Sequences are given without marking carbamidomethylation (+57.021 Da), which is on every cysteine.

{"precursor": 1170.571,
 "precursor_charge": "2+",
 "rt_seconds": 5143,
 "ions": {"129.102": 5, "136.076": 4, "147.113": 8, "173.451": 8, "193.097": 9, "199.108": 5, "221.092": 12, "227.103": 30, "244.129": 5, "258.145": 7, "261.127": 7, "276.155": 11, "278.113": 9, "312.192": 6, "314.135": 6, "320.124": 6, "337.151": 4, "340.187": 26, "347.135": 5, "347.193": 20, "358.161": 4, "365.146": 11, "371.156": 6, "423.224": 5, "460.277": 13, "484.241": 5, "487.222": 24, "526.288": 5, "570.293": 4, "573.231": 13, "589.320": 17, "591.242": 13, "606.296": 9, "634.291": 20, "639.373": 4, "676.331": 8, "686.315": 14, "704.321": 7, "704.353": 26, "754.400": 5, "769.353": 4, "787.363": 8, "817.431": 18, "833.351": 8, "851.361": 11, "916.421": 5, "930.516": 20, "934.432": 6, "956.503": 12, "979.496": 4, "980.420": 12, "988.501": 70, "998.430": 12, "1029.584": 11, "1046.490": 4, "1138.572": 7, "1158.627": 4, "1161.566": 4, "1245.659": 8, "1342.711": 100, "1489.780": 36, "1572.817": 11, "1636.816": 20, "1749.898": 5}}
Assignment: GYGSPEIM(+15.99)FPSEVLIDELAEK (99%)
Mods: oxidation on M8 | Calculated mass: 2339.1243 Da | Backbone bonds with an ion: 18 of 20 | From protein: Aldehyde oxidoreductase (SMUL_2101, A0AA86AMD8) | Taxon: Sulfurospirillum multivorans | Order not shown by the fragments: G1-Y2, P5-E6
Marked peaks:
  147.113 y1
  276.155 y2
  347.193 y3
  460.277 y4
  589.320 y5
  704.353 y6
  817.431 y7
  930.516 y8
  1029.584 y9
  1158.627 y10
  1245.659 y11
  1342.711 y12
  1489.780 y13
  1749.898 y15
  988.501 y17 2+
  221.092 b2
  278.113 b3
  365.146 b4
  591.242 b6
  704.321 b7
  851.361 b8
  998.430 b9
  129.102 y1-H2O
  258.145 y2-H2O
  1572.817 y14-CH4SO
  956.503 y17-CH4SO 2+
  979.496 y17-H2O 2+
  347.135 b4-H2O
  573.231 b6-H2O
  686.315 b7-H2O
  787.363 b8-CH4SO
  833.351 b8-H2O
  934.432 b9-CH4SO
  980.420 b9-H2O
  193.097 a2
  337.151 a4
  676.331 a7
  1138.572 parent-CH4SO 2+
  1161.566 parent-H2O 2+
  199.108 int(PE-CO)
  227.103 int(PE)
  261.127 int(IM(+15.99))
  314.135 int(SPE)
  340.187 int(PEI)
  358.161 int(IDE)
  371.156 int(GSPE)
  487.222 int(PEIM(+15.99))
  526.288 int(PSEVL)
  634.291 int(PEIM(+15.99)F)
  639.373 int(PSEVLI)
  136.076 imm(Y)

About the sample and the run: The study covers Sulfurospirillum multivorans and Sulfurospirillum cavolei NBRC 109482. Sample conditions: material: cells; extract: crude extract, short SDS gel cleanup. Proteins were digested with trypsin. Setup: Orbitrap Fusion, HCD.